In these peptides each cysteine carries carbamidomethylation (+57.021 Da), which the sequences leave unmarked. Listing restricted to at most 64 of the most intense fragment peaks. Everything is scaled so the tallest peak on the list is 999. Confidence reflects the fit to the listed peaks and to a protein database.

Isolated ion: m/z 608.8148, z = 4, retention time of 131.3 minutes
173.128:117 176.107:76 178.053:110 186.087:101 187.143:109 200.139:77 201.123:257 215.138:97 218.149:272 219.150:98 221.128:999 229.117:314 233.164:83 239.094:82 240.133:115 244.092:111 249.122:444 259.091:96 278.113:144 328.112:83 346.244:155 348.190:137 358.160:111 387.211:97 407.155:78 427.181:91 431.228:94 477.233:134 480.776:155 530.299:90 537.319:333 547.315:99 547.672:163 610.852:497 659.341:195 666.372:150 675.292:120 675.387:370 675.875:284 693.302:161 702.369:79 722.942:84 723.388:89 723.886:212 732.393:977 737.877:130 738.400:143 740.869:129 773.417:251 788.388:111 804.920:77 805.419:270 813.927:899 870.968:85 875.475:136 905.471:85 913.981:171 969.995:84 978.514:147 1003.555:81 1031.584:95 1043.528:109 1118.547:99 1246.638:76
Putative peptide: TFVEESIYNEFLERTVEKAK 0.99
PTMs: none
Molecular formula: C110H170N26O36
Theoretical neutral mass: 2431.2271 Da
Share of listed intensity explained: 67%
Cleavages seen: 12 of 19
Neutral mass: 2431.230 Da
Residues the ladder does not order: T1-F2, N9-E10, E13-E17, A19-K20
Identified fragments:
mz,ion
218.149,y(2)
346.244,y(3)
480.776,y(8)++
537.319,y(9)++
610.852,y(10)++
732.393,y(12)++
813.927,y(13)++
913.981,y(15)++
978.514,y(16)++
249.122,b(2)
348.190,b(3)
477.233,b(4)
693.302,b(6)
200.139,y(2)-H2O
201.123,y(2)-NH3
666.372,y(11)-H2O++
723.388,y(12)-H2O++
723.886,y(12)-NH3++
804.920,y(13)-H2O++
805.419,y(13)-NH3++
905.471,y(15)-NH3++
969.995,y(16)-NH3++
675.292,b(6)-H2O
788.388,b(7)-H2O
221.128,a(2)
229.117,int(VE)
244.092,int(NE)
259.091,int(EE)
278.113,int(YN)
358.160,int(VEE)
407.155,int(YNE)
219.150,y(2) isotope

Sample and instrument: The study's record names Homo sapiens and Mus musculus. The digestion used trypsin. Tandem mass spectra were obtained on Q Exactive.